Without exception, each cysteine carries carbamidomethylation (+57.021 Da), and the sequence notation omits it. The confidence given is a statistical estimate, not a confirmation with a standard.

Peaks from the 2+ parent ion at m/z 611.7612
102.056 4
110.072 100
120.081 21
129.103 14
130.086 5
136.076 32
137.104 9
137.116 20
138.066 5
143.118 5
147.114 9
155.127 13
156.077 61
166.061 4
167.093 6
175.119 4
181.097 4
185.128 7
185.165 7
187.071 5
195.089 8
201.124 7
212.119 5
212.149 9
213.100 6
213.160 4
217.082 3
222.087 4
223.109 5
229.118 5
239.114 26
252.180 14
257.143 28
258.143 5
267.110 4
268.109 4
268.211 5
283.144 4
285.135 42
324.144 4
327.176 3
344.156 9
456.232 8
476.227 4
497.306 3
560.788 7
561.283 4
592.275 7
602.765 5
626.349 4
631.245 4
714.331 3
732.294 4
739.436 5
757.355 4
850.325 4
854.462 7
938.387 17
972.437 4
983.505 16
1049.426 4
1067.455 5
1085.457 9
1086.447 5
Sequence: HFGSSDTFSTH
Reliability: 99%
Close rivals: none close
PTMs: none | Formula: C53H71N15O19 | Mass error: +2.3 ppm | Neutral mass: 1221.508 Da
Fragment annotation: 110.072 is Imm-H, 120.081 is Imm-F, 138.066 is y1-18, 156.077 is y1, 217.082 is DT internal, 239.114 is y2-18, 257.143 is a2, 285.135 is b2, 324.144 is b3-18, 344.156 is y3, 592.275 is y5, 631.245 is b6, 732.294 is b7, 938.387 is y9, 1049.426 is b10-18, 1067.455 is b10, 1085.457 is y10

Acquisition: The sample comes from Homo sapiens. Sample details: material: formalin-fixed paraffin-embedded tumor tissue; clinical group: diffuse large B-cell lymphoma; mixed: patient tumor and super-SILAC cell line standard; extract: tryptic peptides, strong anion exchange fractionation. Ion dissociation was performed by HCD.